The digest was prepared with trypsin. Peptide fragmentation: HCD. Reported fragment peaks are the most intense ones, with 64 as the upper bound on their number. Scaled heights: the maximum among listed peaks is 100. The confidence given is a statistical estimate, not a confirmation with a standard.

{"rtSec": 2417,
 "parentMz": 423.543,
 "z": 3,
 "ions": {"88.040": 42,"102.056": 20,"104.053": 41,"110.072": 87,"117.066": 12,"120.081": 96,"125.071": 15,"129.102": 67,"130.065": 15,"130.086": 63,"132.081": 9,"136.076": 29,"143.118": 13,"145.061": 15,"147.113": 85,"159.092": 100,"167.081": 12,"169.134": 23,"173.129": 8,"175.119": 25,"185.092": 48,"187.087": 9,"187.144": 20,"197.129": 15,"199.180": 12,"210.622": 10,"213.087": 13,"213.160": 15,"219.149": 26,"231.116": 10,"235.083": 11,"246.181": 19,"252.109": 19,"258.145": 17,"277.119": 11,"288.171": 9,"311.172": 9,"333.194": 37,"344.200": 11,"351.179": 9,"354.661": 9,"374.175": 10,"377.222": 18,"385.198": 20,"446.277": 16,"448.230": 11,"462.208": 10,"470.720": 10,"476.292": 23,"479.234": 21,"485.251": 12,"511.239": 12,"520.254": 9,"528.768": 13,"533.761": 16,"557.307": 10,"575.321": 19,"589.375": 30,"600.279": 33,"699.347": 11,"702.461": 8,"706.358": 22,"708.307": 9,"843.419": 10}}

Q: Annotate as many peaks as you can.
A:
y1 +K	147.113
y2 +W	333.194
y3 +L	446.277
y4 +E	575.321
y5 +M	706.358
y6 +H	843.419
y7^2 +N	479.234
y8^2 +V	528.768
y9^3 +P	385.198
b2 +DP	213.087
y1-H2O	129.102
y1-NH3	130.086
y4-H2O	557.307
y7-NH3^2	470.720
y8-NH3^2	520.254
a1	88.040
a2	185.092
int. PV-CO	169.134
int. PV	197.129
int. NH	252.109
int. PVN	311.172
int. VNH	351.179
int. MEL	374.175
int. PVNH	448.230
imm(E)	102.056
imm(M)	104.053
imm(H)	110.072
imm(W)	159.092

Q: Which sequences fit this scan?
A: DPVNHMELWK, 0.99